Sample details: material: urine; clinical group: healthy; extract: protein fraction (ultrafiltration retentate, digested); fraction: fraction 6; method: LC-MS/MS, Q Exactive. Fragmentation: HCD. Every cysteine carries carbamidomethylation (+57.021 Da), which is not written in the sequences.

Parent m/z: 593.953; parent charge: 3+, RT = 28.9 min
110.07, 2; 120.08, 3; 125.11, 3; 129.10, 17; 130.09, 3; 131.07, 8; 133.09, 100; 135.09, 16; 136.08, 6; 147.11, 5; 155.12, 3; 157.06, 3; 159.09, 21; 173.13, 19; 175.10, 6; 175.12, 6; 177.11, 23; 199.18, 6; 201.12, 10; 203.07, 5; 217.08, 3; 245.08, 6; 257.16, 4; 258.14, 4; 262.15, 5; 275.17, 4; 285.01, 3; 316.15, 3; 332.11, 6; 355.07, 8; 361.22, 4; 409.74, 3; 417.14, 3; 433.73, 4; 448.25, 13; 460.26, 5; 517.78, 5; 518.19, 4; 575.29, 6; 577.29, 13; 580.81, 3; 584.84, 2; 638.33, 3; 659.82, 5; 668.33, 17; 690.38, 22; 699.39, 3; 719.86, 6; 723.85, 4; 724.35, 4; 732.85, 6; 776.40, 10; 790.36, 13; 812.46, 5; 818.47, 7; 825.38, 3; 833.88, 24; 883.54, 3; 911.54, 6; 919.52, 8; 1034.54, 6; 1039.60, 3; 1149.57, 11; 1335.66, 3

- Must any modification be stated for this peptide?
  No, nothing to report.

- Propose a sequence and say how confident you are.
  * LSDEWDDTKLESVSR, high, 99%

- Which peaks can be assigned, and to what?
  159.09 → imm(W)
173.13 → a2+
175.12 → y1+
201.12 → b2+
203.07 → int. SD
217.08 → int. DT
245.08 → int. DE
262.15 → y2+
316.15 → b3+
332.11 → int. SDE
361.22 → y3+
409.74 → y7++
417.14 → int. WDD
448.25 → y4+
460.26 → y8++
517.78 → y9++
518.19 → int. SDEW
575.29 → y10++
577.29 → y5+
659.82 → y11-NH3++
668.33 → y11++
690.38 → y6+
723.85 → y12-H2O++
724.35 → y12-H2O++ isotope
732.85 → y12++
790.36 → y13++
818.47 → y7+
833.88 → y14++
919.52 → y8+
1034.54 → y9+
1149.57 → y10+
1335.66 → y11+

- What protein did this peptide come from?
  Armadillo-like helical domain-containing protein 4 (ARMH4, Q86TY3), residues 310 to 324.

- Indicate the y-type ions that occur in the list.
  y1, y2, y3, y4, y5, y6, y7, y8, y9, y10, y11, y12, y13 and y14.